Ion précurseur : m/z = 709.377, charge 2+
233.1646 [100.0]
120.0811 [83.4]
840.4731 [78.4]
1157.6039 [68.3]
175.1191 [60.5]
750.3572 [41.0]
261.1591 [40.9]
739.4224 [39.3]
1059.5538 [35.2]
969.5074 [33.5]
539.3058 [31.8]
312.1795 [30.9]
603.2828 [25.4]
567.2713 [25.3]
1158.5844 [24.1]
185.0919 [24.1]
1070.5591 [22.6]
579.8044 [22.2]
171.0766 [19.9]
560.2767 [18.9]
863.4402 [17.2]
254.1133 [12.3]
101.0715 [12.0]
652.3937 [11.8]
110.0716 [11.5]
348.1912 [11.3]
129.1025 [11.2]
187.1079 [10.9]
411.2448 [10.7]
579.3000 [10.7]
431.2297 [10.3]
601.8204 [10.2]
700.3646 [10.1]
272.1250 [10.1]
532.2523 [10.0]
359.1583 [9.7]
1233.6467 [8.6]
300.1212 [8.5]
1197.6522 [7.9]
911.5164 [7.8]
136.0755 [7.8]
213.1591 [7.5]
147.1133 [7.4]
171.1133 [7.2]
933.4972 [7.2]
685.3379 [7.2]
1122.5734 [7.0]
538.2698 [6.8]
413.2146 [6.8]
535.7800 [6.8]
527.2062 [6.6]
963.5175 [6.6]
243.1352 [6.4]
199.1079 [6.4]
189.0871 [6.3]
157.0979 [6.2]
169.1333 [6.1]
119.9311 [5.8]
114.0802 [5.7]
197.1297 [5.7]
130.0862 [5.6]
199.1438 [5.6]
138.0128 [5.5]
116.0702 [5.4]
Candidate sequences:
1. LFSTETSLQVHR	0.99
Modifications: none
Elemental formula: C62H100N18O20
Theoretical neutral mass: 1416.7361 Da
Cleavages seen: 10 of 11
Protein: Zinc finger protein 574 (ZNF574, Q6ZN55)
Residues: 746-757
Neutral mass: 1416.739 Da
Explained peaks: imm(Q) at 101.0715; imm(H) at 110.0716; imm(F) at 120.0811; internal-ST-H2O at 171.0766; y1+ at 175.1191; internal-ST at 189.0871; a2+ at 233.1646; b2+ at 261.1591; y2+ at 312.1795; b3+ at 348.1912; y3+ at 411.2448; b4-H2O+ at 431.2297; y9++ at 535.7800; y4+ at 539.3058; b5-H2O+ at 560.2767; y10++ at 579.3000; y5+ at 652.3937; precursor-H2O++ at 700.3646; y6+ at 739.4224; y7+ at 840.4731; y8+ at 969.5074; y9+ at 1070.5591; y10+ at 1157.6039

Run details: The sample material stems from Homo sapiens. Proteins were digested with trypsin. The method of fragmentation was HCD.